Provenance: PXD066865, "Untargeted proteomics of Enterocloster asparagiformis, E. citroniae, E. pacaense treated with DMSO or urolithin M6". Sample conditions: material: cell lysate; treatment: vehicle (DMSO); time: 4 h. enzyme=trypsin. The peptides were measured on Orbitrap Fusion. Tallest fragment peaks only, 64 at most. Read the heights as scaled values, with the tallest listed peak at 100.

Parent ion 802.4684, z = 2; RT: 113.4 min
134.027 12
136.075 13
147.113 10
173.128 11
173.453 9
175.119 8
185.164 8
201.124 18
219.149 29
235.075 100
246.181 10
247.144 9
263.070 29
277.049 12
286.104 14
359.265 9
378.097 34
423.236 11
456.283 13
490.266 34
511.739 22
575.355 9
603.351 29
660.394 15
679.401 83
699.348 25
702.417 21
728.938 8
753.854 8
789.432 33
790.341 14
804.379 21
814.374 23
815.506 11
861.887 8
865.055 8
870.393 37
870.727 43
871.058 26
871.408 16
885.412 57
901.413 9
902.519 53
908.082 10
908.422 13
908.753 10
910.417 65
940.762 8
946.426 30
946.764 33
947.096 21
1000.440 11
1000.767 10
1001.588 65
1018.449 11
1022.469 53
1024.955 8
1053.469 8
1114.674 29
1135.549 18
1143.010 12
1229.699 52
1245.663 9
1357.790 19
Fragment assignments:
147.113,y1
246.181,y2
359.265,y3
660.394,y6
789.432,y7
902.519,y8
1001.588,y9
1114.674,y10
1229.699,y11
1357.790,y12
679.401,y12++
728.938,y13++
247.144,b2
490.266,b4
603.351,b5
702.417,b6
815.506,b7
1245.663,b11
219.149,a2
575.355,a5
456.283,internal VKDI
ID: FVKDIVIETAELVK 99%
PTMs: none | Theoretical neutral mass: 1602.9233 Da | Precursor error: -0.6 ppm | From protein: Pyruvate, phosphate dikinase (ppdK, A0A3E2VQK9) | Position in protein: 718-731 | Protein's organism: Enterocloster citroniae